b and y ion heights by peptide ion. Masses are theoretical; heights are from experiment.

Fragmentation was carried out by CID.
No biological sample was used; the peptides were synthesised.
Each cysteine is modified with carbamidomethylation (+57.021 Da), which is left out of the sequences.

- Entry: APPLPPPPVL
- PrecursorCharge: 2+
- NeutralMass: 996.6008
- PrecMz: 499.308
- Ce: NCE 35
[619.381,1000] = y6
[379.234,890] = b4
[866.513,310] = b9
[476.287,200] = b5
[522.329,170] = y5
[425.276,140] = y4
[573.340,120] = b6
[670.392,40] = b7
[266.150,30] = b3
[328.223,30] = y3
[829.518,20] = y8

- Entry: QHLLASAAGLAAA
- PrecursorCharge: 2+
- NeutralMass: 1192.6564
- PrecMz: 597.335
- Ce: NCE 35
[517.293,1000] = b11(2+)
[552.812,650] = b12(2+)
[544.309,340] = y7
[481.775,310] = b10(2+)
[962.542,200] = b10
[473.272,190] = y6
[792.436,100] = b8
[1033.579,90] = b11
[563.330,80] = b5
[849.458,80] = b9
[721.399,70] = b7
[492.293,50] = b4
[702.378,50] = y9
[232.129,40] = y3
[425.233,40] = b9(2+)
[533.306,40] = y12(2+)
[631.341,40] = y8
[402.235,30] = y5
[650.362,30] = b6
[379.209,20] = b3
[345.213,10] = y4
[396.722,10] = b8(2+)
[815.462,10] = y10

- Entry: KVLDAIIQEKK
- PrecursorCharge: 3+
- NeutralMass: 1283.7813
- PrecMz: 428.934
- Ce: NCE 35
[578.850,1000] = y10(2+)
[529.316,500] = y9(2+)
[645.393,320] = y5
[532.309,300] = y4
[640.403,290] = b6
[275.208,210] = y2
[527.319,200] = b5
[404.250,70] = y3
[472.774,70] = y8(2+)
[456.282,60] = b4
[753.487,60] = b7
[147.113,40] = y1
[569.845,40] = b10(2+)
[944.541,30] = y8
[1010.588,30] = b9
[379.742,20] = y6(2+)
[758.477,20] = y6
[829.514,20] = y7
[881.545,20] = b8
[341.255,10] = b3
[441.276,10] = b8(2+)

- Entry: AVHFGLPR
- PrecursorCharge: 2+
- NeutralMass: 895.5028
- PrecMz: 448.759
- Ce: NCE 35
[363.706,1000] = y6(2+)
[589.346,270] = y5
[308.172,170] = b3
[442.277,170] = y4
[726.405,60] = y6
[272.172,40] = y2
[413.240,30] = y7(2+)
[455.240,30] = b4
[625.346,30] = b6
[385.256,20] = y3

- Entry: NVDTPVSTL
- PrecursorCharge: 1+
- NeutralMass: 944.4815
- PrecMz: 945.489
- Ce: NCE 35
[516.303,1000] = y5
[814.394,420] = b8
[626.314,310] = b6
[713.346,180] = b7
[617.350,140] = y6
[430.193,90] = b4
[732.377,70] = y7
[527.246,20] = b5
[831.446,20] = y8
[320.182,10] = y3

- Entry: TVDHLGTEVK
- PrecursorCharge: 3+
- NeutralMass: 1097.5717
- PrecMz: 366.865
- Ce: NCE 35
[449.735,1000] = y8(2+)
[499.269,130] = y9(2+)
[201.123,100] = b2
[246.181,90] = y2
[427.206,40] = b8(2+)
[533.293,40] = y5
[323.692,20] = y6(2+)
[392.222,20] = y7(2+)
[453.209,20] = b4
[646.377,20] = y6
[476.271,10] = y4

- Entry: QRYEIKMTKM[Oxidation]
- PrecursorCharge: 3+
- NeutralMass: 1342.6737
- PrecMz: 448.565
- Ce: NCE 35
[384.211,1000] = y6(2+)
[577.273,880] = b4
[526.236,640] = y4
[690.357,333] = b5
[589.821,320] = b9(2+)
[166.053,200] = y1
[327.669,200] = y5(2+)
[294.148,160] = y2
[395.196,147] = y3
[654.331,120] = y5
[409.730,67] = b6(2+)
[475.250,67] = b7(2+)
[818.452,53] = b6
[263.622,40] = y4(2+)
[285.167,27] = b2
[530.264,27] = y8(2+)
[289.140,13] = b4(2+)
[608.315,13] = y9(2+)

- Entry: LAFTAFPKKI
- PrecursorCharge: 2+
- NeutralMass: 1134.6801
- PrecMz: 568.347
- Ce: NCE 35
[476.287,1000] = y8(2+)
[511.805,690] = y9(2+)
[502.800,410] = b9(2+)
[485.345,390] = y4
[632.413,360] = y5
[804.498,320] = y7
[703.450,280] = y6
[951.566,210] = y8
[504.282,130] = b5
[260.197,110] = y2
[651.350,110] = b6
[1004.593,100] = b9
[402.753,80] = y7(2+)
[433.245,80] = b4
[876.498,80] = b8
[388.292,70] = y3
[1022.603,70] = y9
[185.128,60] = b2
[332.197,60] = b3
[438.753,30] = b8(2+)
[748.403,20] = b7

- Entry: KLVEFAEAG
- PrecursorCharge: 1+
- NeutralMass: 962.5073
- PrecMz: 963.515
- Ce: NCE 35
[888.483,1000] = b8
[817.445,580] = b7
[688.403,250] = b6
[617.366,120] = b5
[470.297,40] = b4
[623.267,20] = y6
[341.255,10] = b3
[722.336,10] = y7